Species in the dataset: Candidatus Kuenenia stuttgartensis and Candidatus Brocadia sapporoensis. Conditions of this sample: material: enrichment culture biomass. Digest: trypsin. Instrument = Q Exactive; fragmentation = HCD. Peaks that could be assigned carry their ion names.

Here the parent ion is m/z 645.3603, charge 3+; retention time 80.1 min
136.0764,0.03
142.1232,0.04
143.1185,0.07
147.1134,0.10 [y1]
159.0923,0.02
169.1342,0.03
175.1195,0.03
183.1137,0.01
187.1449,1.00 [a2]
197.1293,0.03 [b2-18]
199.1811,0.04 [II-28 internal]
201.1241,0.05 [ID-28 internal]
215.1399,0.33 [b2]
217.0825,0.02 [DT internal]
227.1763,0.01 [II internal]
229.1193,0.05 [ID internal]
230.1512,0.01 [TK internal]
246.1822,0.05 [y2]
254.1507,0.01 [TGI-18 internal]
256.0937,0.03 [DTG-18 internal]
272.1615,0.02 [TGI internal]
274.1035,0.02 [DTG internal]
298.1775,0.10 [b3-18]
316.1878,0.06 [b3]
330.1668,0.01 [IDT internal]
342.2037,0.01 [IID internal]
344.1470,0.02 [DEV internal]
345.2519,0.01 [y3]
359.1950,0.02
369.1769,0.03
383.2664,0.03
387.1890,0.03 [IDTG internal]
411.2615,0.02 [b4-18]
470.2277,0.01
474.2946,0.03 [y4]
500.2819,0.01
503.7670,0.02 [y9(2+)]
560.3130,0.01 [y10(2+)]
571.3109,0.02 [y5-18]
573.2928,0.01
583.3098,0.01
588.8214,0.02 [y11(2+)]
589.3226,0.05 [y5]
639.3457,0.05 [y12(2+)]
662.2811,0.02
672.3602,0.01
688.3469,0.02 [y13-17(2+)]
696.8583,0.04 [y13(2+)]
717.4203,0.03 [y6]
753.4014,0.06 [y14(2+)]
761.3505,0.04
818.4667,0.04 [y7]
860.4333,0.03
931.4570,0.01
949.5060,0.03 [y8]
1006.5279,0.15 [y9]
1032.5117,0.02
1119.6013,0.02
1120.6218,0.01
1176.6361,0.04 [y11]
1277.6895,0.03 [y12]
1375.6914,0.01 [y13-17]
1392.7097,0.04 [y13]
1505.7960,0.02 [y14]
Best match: TLTIIDTGIGMTKDEVVK
Match confidence: confident
Close rivals: nothing close
Mods: none
Theoretical neutral mass: 1933.0442 Da
Intensity explained: 84%
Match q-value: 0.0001
Protein's organism: Kuenenia stuttgartiensis